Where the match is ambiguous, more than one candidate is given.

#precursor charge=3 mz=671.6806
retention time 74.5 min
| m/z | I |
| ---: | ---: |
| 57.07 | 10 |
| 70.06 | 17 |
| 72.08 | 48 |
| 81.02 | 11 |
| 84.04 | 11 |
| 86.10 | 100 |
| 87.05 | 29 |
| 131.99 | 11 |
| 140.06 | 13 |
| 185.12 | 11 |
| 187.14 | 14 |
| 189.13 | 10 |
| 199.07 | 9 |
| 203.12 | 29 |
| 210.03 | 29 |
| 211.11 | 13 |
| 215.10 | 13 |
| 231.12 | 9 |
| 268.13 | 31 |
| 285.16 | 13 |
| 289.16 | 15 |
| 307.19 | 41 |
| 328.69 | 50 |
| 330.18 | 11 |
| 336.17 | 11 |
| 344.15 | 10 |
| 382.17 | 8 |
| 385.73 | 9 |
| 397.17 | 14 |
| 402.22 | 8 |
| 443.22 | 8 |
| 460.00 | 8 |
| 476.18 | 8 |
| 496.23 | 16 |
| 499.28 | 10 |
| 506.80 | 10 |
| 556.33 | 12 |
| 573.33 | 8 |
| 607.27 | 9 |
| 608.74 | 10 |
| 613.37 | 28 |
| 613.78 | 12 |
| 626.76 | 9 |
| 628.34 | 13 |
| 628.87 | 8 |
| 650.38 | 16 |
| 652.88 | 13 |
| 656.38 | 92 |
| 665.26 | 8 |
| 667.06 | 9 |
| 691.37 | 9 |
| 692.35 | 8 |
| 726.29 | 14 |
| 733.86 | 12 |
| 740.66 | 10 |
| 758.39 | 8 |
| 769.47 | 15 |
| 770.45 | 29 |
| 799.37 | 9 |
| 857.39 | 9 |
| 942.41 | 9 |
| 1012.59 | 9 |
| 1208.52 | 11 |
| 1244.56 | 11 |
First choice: EGVEVDDIVSNSLPVK[Carbamyl]GGR
ID confidence: 40%
Other contenders: something else (60%)
Measured neutral mass: 2012.020 Da
Fragment annotation:
70.06  Imm-P
72.08  Imm-V
84.04  Imm-E-H2O
86.10  Imm-L/I
87.05  Imm-N
268.13  b3-H2O
289.16  y3
328.69  y6++
344.15  internal EVD
397.17  b4-H2O
496.23  b5-H2O
656.38  y6
726.29  b7-H2O
769.47  y7
857.39  b8
1244.56  b12

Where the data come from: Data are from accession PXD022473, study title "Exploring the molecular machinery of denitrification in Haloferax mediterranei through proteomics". Sampled organism(s): Haloferax mediterranei ATCC 33500. Sample conditions: strain: R-4 (ATCC 33500); material: membrane fraction (detergent micelles); genotype: wild type; treatment: anaerobic with 50 mM nitrate (denitrifying); time: 6 days anaerobic incubation; medium: 20% salt water with 0.5% yeast extract; extract: Triton X-100 solubilised membrane proteins; method: reversed-phase peptide LC, positive ESI QTOF, Auto MS/MS. Cleavage enzyme: trypsin. For these spectra the fragmentation method was CID.